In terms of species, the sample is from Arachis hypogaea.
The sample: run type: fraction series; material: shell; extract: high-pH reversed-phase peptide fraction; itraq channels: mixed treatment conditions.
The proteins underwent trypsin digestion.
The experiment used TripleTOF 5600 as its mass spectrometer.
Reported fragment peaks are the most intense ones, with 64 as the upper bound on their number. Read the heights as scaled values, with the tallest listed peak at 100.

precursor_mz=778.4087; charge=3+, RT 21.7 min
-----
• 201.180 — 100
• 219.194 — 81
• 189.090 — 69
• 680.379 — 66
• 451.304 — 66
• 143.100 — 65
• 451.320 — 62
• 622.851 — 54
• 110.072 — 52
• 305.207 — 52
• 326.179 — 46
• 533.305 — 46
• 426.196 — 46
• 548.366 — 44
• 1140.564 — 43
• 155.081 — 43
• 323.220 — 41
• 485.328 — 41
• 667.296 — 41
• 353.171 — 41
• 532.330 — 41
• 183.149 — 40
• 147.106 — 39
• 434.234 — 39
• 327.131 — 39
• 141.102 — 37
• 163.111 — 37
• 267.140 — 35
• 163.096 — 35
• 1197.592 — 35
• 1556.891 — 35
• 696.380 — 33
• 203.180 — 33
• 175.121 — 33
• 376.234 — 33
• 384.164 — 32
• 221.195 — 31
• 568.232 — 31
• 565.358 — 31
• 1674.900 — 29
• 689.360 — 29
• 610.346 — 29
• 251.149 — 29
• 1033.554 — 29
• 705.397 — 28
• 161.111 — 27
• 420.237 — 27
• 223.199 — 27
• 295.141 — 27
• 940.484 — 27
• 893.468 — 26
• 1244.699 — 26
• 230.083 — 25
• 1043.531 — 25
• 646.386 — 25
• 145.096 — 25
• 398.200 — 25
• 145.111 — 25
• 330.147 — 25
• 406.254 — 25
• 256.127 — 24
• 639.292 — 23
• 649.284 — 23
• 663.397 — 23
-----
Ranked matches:
- FFQPGSPDNVPPGTVIDNK[+304.2054] | 80%
Observed mass: 2332.204 Da
Identified fragments:
451.320,y1
565.358,y2
680.379,y3
1244.699,y9
622.851,y9^2
295.141,b2
1033.554,y7-NH3
663.397,y10-H2O^2
305.207,intact tag